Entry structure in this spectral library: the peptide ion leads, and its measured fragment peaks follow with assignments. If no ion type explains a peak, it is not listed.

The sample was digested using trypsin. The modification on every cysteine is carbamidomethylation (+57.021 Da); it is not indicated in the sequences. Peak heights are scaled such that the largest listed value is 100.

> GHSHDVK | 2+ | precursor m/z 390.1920
110.073 4 imm. H
129.103 7 y1-H2O
147.113 6 y1
195.090 13 b2
246.178 39 y2
282.120 6 b3
498.264 6 y4
516.192 5 b5-H2O
534.198 33 b5
585.305 17 y5
633.281 8 b6
779.375 100 precursor
Reliability: good, 90%

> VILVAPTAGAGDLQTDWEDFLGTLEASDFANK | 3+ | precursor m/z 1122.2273
261.156 19 y2
284.197 15 internal LVA
326.244 48 b3
332.193 14 y3
397.281 27 internal ILVA
425.314 24 b4
431.157 10 internal DWE
468.356 9 a5
479.262 25 y4
496.350 28 b5
594.289 19 y5
681.318 28 y6
752.358 38 y7
765.487 10 b8
863.390 7 y8-H2O
881.401 49 y8
893.551 9 b10
994.486 25 y9
1095.535 23 y10
1134.544 13 y11-H2O
1152.555 100 y11
1265.639 25 y12
1306.747 7 b14
1412.706 9 y13
1522.813 7 b16
1527.733 15 y14
1656.780 8 y15
Reliability: firm, 99%

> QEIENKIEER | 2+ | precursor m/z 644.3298
175.120 100 y1
258.109 95 b2
304.160 86 y2
433.202 70 y3
546.287 61 y4
674.378 71 y5
788.417 84 y6
917.466 98 y7
1030.543 86 y8
Reliability: firm, 99%